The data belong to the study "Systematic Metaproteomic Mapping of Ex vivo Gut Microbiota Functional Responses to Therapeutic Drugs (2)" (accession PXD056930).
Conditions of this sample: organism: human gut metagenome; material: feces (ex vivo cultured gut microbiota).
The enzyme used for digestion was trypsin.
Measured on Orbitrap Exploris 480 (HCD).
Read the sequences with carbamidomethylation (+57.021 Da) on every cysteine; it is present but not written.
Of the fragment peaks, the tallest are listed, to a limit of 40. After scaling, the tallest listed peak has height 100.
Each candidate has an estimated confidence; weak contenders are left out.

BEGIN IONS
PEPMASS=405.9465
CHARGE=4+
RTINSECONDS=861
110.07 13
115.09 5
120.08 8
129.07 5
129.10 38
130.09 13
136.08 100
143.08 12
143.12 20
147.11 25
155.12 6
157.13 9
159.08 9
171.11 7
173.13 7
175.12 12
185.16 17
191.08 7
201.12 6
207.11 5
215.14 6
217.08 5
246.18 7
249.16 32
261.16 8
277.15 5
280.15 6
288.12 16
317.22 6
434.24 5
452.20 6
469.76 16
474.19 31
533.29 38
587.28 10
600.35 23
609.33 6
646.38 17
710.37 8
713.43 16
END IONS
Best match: SRDDLLEQCKDNK
Reliability: strong
Also possible: n/a
Modified residues: only the fixed ones | Chemical formula: C64H109N21O26S | Calculated mass: 1619.7573 Da | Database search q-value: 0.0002 | Observed mass: 1619.757 Da | Stretches of unproven order: S1-D4, L6-D11
Annotation:
mz,ion
147.11,y1
261.16,y2
474.19,b4
587.28,b5
129.10,y1-H2O
130.09,y1-NH3
452.20,y7-H2O++